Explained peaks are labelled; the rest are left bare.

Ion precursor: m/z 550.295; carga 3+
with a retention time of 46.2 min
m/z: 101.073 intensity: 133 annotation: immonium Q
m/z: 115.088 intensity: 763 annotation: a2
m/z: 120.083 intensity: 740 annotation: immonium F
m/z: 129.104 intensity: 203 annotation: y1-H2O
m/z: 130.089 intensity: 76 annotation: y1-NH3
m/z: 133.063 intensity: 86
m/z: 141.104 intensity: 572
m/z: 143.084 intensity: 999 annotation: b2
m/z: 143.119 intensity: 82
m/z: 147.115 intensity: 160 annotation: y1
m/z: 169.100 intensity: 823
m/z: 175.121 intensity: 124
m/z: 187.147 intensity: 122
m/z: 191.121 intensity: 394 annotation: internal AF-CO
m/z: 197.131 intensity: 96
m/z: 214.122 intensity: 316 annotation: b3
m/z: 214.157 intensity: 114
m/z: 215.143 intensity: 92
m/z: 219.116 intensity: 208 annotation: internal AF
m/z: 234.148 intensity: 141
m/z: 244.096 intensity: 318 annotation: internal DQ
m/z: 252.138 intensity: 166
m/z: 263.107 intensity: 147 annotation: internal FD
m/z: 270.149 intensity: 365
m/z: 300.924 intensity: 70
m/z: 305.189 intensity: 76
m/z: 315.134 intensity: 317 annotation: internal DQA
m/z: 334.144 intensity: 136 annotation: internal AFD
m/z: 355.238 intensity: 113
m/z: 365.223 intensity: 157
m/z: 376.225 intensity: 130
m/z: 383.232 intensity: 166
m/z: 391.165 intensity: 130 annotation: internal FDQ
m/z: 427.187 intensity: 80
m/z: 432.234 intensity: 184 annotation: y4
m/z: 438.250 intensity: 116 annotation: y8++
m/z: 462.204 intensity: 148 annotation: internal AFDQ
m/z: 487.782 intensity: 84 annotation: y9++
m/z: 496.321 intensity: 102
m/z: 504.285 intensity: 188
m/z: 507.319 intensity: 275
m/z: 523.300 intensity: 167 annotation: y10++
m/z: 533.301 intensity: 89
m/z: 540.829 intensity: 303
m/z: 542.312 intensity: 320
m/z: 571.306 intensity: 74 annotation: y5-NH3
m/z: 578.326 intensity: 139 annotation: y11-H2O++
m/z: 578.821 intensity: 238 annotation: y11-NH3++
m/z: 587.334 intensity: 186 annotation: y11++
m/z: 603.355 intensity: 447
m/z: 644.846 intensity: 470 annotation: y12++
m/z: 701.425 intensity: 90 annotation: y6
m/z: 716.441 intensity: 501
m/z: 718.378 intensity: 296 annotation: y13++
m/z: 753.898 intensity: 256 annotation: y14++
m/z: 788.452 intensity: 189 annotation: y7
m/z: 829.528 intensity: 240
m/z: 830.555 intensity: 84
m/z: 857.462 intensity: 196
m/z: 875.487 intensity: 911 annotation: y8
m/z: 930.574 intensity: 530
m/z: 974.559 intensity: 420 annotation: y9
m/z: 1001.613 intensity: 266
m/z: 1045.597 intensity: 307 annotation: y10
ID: AAAFDQAVSSLRPMGK [99%]
Formula: C71H117N21O22S
Explained intensity: 57%
Neutral mass: 1647.863 Da
Specificity: one end was not made by the enzyme
Order not fixed by the main ion series: L11-R12, P13-G15

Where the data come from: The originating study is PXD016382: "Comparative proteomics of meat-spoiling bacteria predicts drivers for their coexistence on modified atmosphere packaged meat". The sample: material: bacterial cells; medium: meat simulation medium; time: exponential growth phase. The proteins underwent trypsin digestion. Spectra were recorded on Q Exactive HF-X using HCD fragmentation.